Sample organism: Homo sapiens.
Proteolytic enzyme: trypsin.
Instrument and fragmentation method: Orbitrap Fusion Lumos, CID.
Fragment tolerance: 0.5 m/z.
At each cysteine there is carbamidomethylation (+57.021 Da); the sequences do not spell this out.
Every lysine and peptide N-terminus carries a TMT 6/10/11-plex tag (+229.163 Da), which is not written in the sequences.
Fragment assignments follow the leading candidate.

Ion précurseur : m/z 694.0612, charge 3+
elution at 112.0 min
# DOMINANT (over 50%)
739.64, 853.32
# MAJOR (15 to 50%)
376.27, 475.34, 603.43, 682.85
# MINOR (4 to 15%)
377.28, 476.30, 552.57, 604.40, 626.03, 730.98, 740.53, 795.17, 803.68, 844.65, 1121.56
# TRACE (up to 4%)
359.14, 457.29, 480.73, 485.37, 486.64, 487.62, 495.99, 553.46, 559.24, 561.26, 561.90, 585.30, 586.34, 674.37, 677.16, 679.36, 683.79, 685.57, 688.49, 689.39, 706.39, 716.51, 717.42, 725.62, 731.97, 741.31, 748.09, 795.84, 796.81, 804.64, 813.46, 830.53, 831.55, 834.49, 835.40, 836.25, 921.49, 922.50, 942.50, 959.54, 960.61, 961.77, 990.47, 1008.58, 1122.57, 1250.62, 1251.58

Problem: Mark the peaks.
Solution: 376.27 y1 +K; 475.34 y2 +V; 603.43 y3 +Q; 716.51 y4 +L; 830.53 y5 +N; 959.54 y6 +E; 834.49 b5; 1008.58 b7 +SS; 1121.56 b8 +I; 561.26 b8++; 1250.62 b9 +E; 626.03 b9++; 682.85 b10++ +N; 739.64 b11++ +L; 803.68 b12++ +Q; 853.32 b13++ +V; 990.47 b7-H2O; 495.99 b7-H2O++; 552.57 b8-H2O++; 377.28 y1 isotope; 476.30 y2 isotope; 604.40 y3 isotope; 717.42 y4 isotope; 831.55 y5 isotope; 835.40 b5 isotope; 960.61 y6 isotope; 1122.57 b8 isotope; 1251.58 b9 isotope

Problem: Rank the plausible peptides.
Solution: ISEFQSSIENLQVK
Est. probability: 99%
Other possibilities: n/a

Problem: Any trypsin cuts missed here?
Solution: No missed sites.